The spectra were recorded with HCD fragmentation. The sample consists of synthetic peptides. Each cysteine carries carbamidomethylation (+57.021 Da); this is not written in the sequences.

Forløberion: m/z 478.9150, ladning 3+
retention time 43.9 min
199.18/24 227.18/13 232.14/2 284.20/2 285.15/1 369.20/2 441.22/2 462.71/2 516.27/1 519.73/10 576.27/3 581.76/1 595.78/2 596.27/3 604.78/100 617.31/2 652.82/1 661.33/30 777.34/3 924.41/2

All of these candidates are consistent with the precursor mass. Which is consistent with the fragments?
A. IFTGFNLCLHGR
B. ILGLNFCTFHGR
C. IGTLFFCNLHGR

B, peptide ILGLNFCTFHGR.

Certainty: 0.99
Fragment annotation: y2 = 232.14, y3 = 369.20, y4 = 516.27, y5 = 617.31, y6 = 777.34, y7 = 924.41, y7++ = 462.71, y8++ = 519.73, y9++ = 576.27, y10++ = 604.78, y11++ = 661.33, y11+++ = 441.22, b2 = 227.18, b3 = 284.20, y10-H2O++ = 595.78, y10-NH3++ = 596.27, y11-NH3++ = 652.82, a2 = 199.18, int GLN = 285.15